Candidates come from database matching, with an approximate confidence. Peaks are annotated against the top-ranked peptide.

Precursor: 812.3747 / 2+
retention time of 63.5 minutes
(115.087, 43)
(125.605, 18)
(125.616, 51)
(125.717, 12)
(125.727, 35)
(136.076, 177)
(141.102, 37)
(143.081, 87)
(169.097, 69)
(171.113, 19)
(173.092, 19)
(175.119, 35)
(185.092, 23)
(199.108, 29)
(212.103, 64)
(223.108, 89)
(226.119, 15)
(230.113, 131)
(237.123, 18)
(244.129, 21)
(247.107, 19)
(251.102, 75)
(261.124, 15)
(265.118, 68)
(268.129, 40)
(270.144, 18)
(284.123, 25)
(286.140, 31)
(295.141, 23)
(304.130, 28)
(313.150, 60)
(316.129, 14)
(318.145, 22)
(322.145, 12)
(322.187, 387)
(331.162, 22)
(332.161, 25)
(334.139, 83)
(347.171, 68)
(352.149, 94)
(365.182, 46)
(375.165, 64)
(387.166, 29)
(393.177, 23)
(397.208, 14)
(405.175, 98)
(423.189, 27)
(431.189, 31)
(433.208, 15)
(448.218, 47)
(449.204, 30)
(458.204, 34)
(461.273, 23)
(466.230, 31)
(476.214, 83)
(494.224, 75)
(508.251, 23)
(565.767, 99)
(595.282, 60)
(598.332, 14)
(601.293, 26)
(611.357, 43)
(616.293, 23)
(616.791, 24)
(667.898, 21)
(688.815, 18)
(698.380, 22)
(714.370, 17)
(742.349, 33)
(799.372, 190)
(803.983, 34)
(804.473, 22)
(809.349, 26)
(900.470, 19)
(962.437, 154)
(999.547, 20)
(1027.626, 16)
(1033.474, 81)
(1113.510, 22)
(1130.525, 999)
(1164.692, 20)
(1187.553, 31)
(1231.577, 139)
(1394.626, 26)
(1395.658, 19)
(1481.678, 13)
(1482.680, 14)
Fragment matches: 175.119 -> y1 +R, 322.187 -> y2 +F, 508.251 -> y4 +AD, 595.282 -> y5 +S, 742.349 -> y6 +F, 799.372 -> y7 +G, 962.437 -> y8 +Y, 1033.474 -> y9 +A, 1130.525 -> y10 +P, 565.767 -> y10++, 1231.577 -> y11 +T, 616.293 -> y11++, 1394.626 -> y12 +Y, 1481.678 -> y13 +S, 143.081 -> b2 +AA, 230.113 -> b3 +S, 393.177 -> b4 +Y, 494.224 -> b5 +T, 688.815 -> y12-H2O++, 212.103 -> b3-H2O, 375.165 -> b4-H2O, 476.214 -> b5-H2O, 115.087 -> a2, 365.182 -> a4, 466.230 -> a5, 141.102 -> int PA-CO, 169.097 -> int PA, 171.113 -> int TP-CO, 199.108 -> int TP, 223.108 -> int SY-CO, 237.123 -> int YT-CO, 247.107 -> int YT-H2O, 251.102 -> int SY, 265.118 -> int YT, 270.144 -> int TPA, 332.161 -> int PAY, 334.139 -> int ADF, 352.149 -> int SYT, 423.189 -> int ASYT, 433.208 -> int YTPA, 449.204 -> int SYTP, 136.076 -> imm. Y, 616.791 -> y11++ M+1, 1482.680 -> y13 M+1
ID: AASYTPAYGFSADFR (very strong)
Chemical formula: C75H102N18O23 | Monoisotopic mass: 1622.7365 Da | Matched intensity: 76% | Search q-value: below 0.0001 | From protein: Polysaccharide export protein (Pden_1559, A1B2B5) | Taxon: Paracoccus denitrificans
Likely co-fragmented peptide: RVPIALTYIHGIGSK, 2+, precursor 812.98. Ions: 461.273 -> y5, 598.332 -> y6, 1027.626 -> b9, 1164.692 -> b10

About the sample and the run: Taxonomy: Paracoccus denitrificans SD1. Recorded for this sample: material: cells. Proteolytic enzyme: trypsin. These are HCD spectra acquired on Orbitrap Exploris 480.